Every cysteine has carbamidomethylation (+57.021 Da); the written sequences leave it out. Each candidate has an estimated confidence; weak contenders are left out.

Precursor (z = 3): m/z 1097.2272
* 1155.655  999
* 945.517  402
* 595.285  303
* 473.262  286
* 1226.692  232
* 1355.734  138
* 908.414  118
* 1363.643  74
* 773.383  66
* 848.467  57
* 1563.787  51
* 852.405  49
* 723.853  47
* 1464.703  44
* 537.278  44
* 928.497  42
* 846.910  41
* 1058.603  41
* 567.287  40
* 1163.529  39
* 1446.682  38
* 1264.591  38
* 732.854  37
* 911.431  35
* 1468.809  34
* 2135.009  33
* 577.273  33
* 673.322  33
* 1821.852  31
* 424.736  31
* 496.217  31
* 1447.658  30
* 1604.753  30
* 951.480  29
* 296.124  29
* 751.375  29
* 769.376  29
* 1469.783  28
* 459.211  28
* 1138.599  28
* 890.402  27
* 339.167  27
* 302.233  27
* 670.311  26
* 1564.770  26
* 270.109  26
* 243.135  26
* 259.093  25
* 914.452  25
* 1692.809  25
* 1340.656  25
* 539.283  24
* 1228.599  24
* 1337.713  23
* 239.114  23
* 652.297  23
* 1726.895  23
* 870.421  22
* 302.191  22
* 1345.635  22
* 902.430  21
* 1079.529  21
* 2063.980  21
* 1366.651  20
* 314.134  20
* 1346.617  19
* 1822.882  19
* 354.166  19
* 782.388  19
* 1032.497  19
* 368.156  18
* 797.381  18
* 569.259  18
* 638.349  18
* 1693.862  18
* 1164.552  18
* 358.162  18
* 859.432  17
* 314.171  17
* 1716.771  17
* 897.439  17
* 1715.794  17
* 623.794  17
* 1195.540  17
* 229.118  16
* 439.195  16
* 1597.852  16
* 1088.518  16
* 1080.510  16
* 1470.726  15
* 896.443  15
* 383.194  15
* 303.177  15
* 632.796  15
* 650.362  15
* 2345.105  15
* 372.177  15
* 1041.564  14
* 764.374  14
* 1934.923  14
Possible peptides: {"THEAGVPSEPSATVTVEELEAPLPPTLSFQR": "99%"}
Mods: none
Chemical formula: C145H229N37O50
Precursor error: +2.5 ppm
Explained intensity: 81%
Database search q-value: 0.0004
Order taken from the database: T1-H2, P7-E9, P10-A12, P25-T26, S28-F29, Q30-R31
Peak assignments:
229.118  int. VE
239.114  b2
243.135  int. EL
259.093  int. EE
296.124  int. PSE-18
303.177  y2
314.134  int. PSE
314.171  int. LEA
354.166  int. EEL-18
358.162  int. VEE
368.156  b3
372.177  int. EEL
424.736  y7^2+
439.195  b4
459.211  int. TVEE
473.262  y8^2+
496.217  b5
537.278  y4
567.287  a6
569.259  int. PSEPSA
577.273  b6-18
595.285  b6
623.794  b13-18^2+
632.796  b13^2+
650.362  y5
673.322  b14-18^2+
723.853  b15-18^2+
732.854  b15^2+
773.383  b16-18^2+
782.388  b16^2+
846.910  b17^2+
848.467  y7
890.402  b9-18
902.430  b18-18^2+
908.414  b9
911.431  b18^2+
928.497  y8-17
945.517  y8
1032.497  b20^2+
1041.564  y9-17
1058.603  y9
1155.655  y10
1163.529  b12
1226.692  y11
1264.591  b13
1337.713  y12-18
1345.635  b14-18
1355.734  y12
1363.643  b14
1446.682  b15-18
1464.703  b15
1468.809  y13
1597.852  y14
1692.809  b17
1726.895  y15
1821.852  b18
1934.923  b19
2063.980  b20
2135.009  b21

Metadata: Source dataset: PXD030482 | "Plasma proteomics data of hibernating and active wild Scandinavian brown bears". organism=Ursus arctos arctos. Plasma proteomics of wild subadult Scandinavian brown bears sampled during hibernation (winter) and in the active state (summer). Paired winter and summer samples from the same bears allow identification of proteins linked to hibernation physiology. Conditions of this sample: material: blood plasma (EDTA); extract: 50K MWCO filter permeate. Peptides were generated by digestion with trypsin. The mass spectrometer used was Q Exactive HF, with HCD as the fragmentation method.